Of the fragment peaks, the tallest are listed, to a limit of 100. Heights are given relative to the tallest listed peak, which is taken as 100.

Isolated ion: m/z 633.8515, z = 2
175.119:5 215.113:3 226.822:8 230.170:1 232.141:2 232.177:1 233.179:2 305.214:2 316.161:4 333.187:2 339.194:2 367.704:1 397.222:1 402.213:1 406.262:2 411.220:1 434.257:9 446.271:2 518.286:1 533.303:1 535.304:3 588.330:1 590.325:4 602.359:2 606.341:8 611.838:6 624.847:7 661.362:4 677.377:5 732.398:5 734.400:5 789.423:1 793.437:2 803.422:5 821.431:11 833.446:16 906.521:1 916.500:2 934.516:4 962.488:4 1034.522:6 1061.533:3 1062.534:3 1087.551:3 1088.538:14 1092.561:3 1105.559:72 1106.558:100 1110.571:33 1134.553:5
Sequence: (+304.21)-ETAAGSLTGR
Chance of being right: 99%
Elemental formula: C46[13C]7H92N14[15N]2O19
Calculated mass: 1265.6900 Da
Error: -1.2 ppm
Explained intensity: 29%
Backbone bonds with an ion: 9 of 9
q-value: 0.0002
Order not shown by the fragments: none
Ion assignments: 175.12 is y1 | 232.14 is y2 | 333.19 is y3 | 446.27 is y4 | 533.30 is y5 | 590.33 is y6 | 661.36 is y7 | 732.40 is y8 | 833.45 is y9 | 434.26 is b1 | 535.30 is b2 | 606.34 is b3 | 677.38 is b4 | 734.40 is b5 | 821.43 is b6 | 934.52 is b7 | 215.11 is y2-NH3 | 316.16 is y3-NH3 | 588.33 is b3-H2O | 803.42 is b6-H2O | 916.50 is b7-H2O | 406.26 is a1 | 793.44 is a6 | 906.52 is a7 | 624.85 is precursor-H2O^2 | 305.21 is tag ion

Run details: Protein cleavage by trypsin. Source instrument: Orbitrap Fusion Lumos.